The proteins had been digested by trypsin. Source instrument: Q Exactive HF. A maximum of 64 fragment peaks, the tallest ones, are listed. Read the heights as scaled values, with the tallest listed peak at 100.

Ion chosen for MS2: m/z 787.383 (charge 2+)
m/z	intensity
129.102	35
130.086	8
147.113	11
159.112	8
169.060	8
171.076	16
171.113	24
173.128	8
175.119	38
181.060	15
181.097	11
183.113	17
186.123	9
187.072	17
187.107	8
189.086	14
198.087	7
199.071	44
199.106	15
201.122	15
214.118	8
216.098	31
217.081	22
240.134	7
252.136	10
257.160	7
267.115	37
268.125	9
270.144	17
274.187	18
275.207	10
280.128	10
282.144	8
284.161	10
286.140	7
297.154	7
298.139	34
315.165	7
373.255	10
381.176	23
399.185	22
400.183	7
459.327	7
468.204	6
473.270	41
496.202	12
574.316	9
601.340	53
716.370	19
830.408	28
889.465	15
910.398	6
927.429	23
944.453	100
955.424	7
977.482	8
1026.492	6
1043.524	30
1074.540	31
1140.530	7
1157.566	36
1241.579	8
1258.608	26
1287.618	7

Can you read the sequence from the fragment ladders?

Since the precursor at m/z 787.383 has charge 2+, its neutral mass is 1572.751 Da.

Reading the y ions from the C-terminus, with water plus a proton (19.018) as the start:
y1 175.119: +156.101 = R
y2 274.187: +99.068 = V
y3 373.255: +99.068 = V
y5 601.340: +228.085 = a mass that would fit M + P, or N + N
y6 716.370: +115.030 = D
y7 830.408: +114.038 = N
y8 944.453: +114.045 = N
y9 1043.524: +99.071 = V
y10 1157.566: +114.042 = N
y11 1258.608: +101.042 = T
Whole peptide (MH+) minus the last y ion: 315.15 = a gap of unknown composition

So far the sequence reads [gap 315.15]TNVNND[gap 228.085]VVR, with masses in place of the unread parts.

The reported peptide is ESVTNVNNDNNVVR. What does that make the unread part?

315.15: ESV, 315.143 by calculation
228.085: NN, 228.086 by calculation
The whole peptide comes to 1572.749 Da, against 1572.751 measured.

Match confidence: high
Interpreted peaks:
175.119 y1
274.187 y2
373.255 y3
601.340 y5
716.370 y6
830.408 y7
944.453 y8
1043.524 y9
1157.566 y10
1258.608 y11
217.081 b2
257.160 y2-NH3
927.429 y8-NH3
1026.492 y9-NH3
1140.530 y10-NH3
1241.579 y11-NH3
199.071 b2-H2O
298.139 b3-H2O
399.185 b4-H2O
189.086 a2
159.112 int. SV-CO
173.128 int. VT-CO
183.113 int. VT-H2O
186.123 int. NV-CO
187.107 int. SV
198.087 int. TN-H2O
201.122 int. VT
214.118 int. NV
216.098 int. TN
297.154 int. VTN-H2O
315.165 int. VTN